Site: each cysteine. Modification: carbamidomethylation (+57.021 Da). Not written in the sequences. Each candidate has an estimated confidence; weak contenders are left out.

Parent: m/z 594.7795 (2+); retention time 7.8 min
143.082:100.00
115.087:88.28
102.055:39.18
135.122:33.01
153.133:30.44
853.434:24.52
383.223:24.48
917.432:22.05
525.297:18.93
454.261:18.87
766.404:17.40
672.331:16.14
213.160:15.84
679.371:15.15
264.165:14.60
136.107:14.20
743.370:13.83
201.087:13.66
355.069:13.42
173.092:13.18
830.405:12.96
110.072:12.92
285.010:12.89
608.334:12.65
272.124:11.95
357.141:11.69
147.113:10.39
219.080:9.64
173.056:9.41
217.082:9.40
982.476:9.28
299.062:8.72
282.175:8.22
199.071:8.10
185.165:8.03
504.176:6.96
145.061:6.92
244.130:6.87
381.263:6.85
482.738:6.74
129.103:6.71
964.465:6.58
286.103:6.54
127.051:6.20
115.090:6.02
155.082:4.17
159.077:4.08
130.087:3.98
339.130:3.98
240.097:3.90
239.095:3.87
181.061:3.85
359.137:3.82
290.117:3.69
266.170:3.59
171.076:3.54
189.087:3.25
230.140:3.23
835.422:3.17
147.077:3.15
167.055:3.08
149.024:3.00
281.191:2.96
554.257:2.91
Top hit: AAESSAM[Oxidation]AATEK[Label:13C(6)], probability 0.99
Molecular formula: C40[13C]6H79N13O21S
Monoisotopic mass: 1187.5435 Da
Precursor mass error: +0.8 ppm
Share of listed intensity explained: 74%
Bonds covered: 10 of 11
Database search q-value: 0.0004
From protein: NADH dehydrogenase [ubiquinone] 1 alpha subcomplex subunit 7 (Ndufa7, Q9Z1P6)
Protein positions: 81-92
Organism: Mus musculus
Measured neutral mass: 1187.544 Da
Residues whose order the peaks leave open: none
Fragment matches:
imm E	102.055
a2	115.087
y1-H2O	135.122
y1-NH3	136.107
b2	143.082
y1	153.133
AT-H2O internal	155.082
SA internal	159.077
AT internal	173.092
ES-CO internal	189.087
ES-H2O internal	199.071
AE internal	201.087
ES internal	217.082
AM[Oxidation] internal	219.080
a3	244.130
y2-H2O	264.165
b3	272.124
y2	282.175
AM[Oxidation]A internal	290.117
y3	383.223
y4	454.261
y5	525.297
y6-CH4SO	608.334
y6	672.331
y7-CH4SO	679.371
y7	743.370
y8-CH4SO	766.404
y8	830.405
y9-CH4SO	853.434
y9	917.432
y10-CH4SO	982.476

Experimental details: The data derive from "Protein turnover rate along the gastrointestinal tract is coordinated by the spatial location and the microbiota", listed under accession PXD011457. Derived from Mus musculus. Conditions of this sample: treatment: germ-free. Proteins were digested with trypsin. Spectra were acquired by HCD fragmentation.